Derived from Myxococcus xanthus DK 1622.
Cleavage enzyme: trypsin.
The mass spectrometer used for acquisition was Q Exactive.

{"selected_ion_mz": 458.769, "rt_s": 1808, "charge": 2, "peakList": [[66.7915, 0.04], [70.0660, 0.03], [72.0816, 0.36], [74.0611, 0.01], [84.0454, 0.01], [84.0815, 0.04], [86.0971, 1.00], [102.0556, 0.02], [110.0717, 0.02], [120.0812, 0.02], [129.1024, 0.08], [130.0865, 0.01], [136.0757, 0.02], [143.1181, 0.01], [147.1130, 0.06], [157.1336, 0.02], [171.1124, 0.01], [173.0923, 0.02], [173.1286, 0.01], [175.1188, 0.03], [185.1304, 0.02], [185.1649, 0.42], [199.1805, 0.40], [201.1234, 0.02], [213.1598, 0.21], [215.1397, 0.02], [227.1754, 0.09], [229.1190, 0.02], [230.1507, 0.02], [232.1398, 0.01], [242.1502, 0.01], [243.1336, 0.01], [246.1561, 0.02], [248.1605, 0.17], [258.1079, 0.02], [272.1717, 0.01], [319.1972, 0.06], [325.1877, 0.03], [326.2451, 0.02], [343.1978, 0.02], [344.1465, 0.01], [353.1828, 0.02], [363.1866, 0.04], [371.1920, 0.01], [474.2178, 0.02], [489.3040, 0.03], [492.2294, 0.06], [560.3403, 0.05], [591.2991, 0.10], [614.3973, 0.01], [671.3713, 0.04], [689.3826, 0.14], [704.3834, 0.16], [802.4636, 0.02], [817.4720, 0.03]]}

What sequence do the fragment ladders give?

From precursor m/z 458.769 and charge 2+, the neutral mass comes to 915.523 Da.

y ions read from the C-terminal end; the starting point is water plus a proton (19.018):
y1 147.1130: +128.0952 = K
y2 248.1605: +101.0475 = T
y3 363.1866: +115.0261 = D
y4 492.2294: +129.0428 = E
y5 591.2991: +99.0697 = V
y6 704.3834: +113.0843 = L/I
y7 817.4720: +113.0886 = L/I
Delta (MH+ - last y): 99.06 = V

b series read N-terminus first; origin at a proton (1.007):
b2 213.1598: +212.1525 = a gap, perhaps L/I + V
b3 326.2451: +113.0853 = L/I

For the matched peptide, VLIVEDTK, the calculated mass is 915.528 Da. The steps do not tell L from I, so the letters chosen there are not shown by the ladders.

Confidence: 99%
Annotation: 72.0816: Imm-V, 74.0611: Imm-T, 84.0454: Imm-E-H2O, 84.0815: Imm-K-NH3, 86.0971: Imm-L/I, 102.0556: Imm-E, 129.1024: y(1)-H2O, 130.0865: y(1)-NH3, 147.1130: y(1), 185.1649: a(2), 201.1234: VE-CO internal, 213.1598: b(2), 229.1190: VE internal, 230.1507: y(2)-H2O, 248.1605: y(2), 326.2451: b(3), 344.1465: VED internal, 363.1866: y(3), 474.2178: y(4)-H2O, 492.2294: y(4), 591.2991: y(5), 704.3834: y(6), 817.4720: y(7)
Probably co-isolated: LIEAGIATK (2+), giving 227.1754: b(2), 319.1972: y(3), 489.3040: y(5), 560.3403: y(6), 689.3826: y(7), 802.4636: y(8)